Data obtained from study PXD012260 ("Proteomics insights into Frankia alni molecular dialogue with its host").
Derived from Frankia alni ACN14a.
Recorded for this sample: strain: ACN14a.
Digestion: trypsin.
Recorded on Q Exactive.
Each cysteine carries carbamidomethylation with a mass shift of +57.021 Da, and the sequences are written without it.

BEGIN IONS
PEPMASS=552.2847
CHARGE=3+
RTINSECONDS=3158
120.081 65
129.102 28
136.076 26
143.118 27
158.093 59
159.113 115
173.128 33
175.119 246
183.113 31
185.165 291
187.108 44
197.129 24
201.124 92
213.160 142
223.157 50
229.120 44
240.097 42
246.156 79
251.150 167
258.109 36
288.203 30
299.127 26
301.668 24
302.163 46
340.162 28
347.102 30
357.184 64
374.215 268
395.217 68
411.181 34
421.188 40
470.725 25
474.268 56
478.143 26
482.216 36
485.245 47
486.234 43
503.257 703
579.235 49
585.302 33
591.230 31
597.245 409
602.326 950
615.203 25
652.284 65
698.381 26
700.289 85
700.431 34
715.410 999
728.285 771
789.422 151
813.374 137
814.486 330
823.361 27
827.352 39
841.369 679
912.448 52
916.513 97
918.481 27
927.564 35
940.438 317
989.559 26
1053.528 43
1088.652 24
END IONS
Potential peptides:
1) HLCADMLVLVEQAR, high
Formula: C70H119N21O21S2; Monoisotopic mass: 1653.8331 Da; Precursor mass error: -0.5 ppm; Backbone bonds with an ion: 12 of 13; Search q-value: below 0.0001; Species: Frankia alni; Observed mass: 1653.832 Da; Order taken from the database: H1-L2
Assignments: 158.093 y1-NH3 | 175.119 y1 | 185.165 internal-LV-CO | 201.124 internal-VE-CO | 213.160 internal-LV | 223.157 a2 | 229.120 internal-VE | 240.097 internal-EQ-H2O | 246.156 y2 | 251.150 b2 | 258.109 internal-EQ | 299.127 b5 2+ | 301.668 y5 2+ | 347.102 internal-CAD | 357.184 y3-NH3 | 374.215 y3 | 411.181 b3 | 421.188 b7 2+ | 470.725 b8 2+ | 478.143 internal-CADM | 482.216 b4 | 485.245 y4-H2O | 486.234 y4-NH3 | 503.257 y4 | 579.235 b5-H2O | 585.302 y5-NH3 | 597.245 b5 | 602.326 y5 | 698.381 y6-NH3 | 700.289 a6 | 715.410 y6 | 728.285 b6 | 813.374 a7 | 814.486 y7 | 823.361 b7-H2O | 841.369 b7 | 912.448 a8 | 927.564 y8 | 940.438 b8 | 1053.528 b9